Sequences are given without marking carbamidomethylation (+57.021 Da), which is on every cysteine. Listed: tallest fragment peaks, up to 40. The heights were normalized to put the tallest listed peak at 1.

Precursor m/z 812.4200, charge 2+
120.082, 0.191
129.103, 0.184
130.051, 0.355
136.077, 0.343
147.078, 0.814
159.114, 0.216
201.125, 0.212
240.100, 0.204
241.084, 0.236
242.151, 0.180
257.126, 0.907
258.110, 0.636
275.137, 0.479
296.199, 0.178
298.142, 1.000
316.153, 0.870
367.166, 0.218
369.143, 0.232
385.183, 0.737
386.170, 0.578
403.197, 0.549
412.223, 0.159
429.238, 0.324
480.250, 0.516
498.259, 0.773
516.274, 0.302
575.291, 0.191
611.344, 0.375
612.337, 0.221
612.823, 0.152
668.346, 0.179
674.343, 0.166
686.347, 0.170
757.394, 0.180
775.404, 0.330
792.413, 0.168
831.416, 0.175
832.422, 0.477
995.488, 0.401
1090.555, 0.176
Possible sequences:
1) DSILSLYGTGTIQQQ (confident)
Mods: none; Calculated monoisotopic mass: 1622.8152 Da; Error: +6.3 ppm; Bonds covered: 9 of 14; Order taken from the database: D1-I3, T9-I12
Ion assignments: [(298.142, "b3-H2O"), (257.126, "y2-H2O"), (316.153, "b3"), (147.078, "y1"), (498.259, "b5-H2O"), (258.110, "y2-NH3"), (386.170, "y3-NH3"), (403.197, "y3"), (275.137, "y2"), (832.422, "y8"), (995.488, "y9"), (611.344, "b6-H2O"), (130.051, "y1-NH3"), (136.077, "immonium Y"), (775.404, "y7"), (429.238, "b4"), (516.274, "b5"), (201.125, "int SI"), (242.151, "int IQ"), (757.394, "y7-H2O"), (1090.555, "b11-H2O"), (792.413, "b7")]

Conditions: The sample was prepared from Homo sapiens. How were the ions fragmented? By HCD.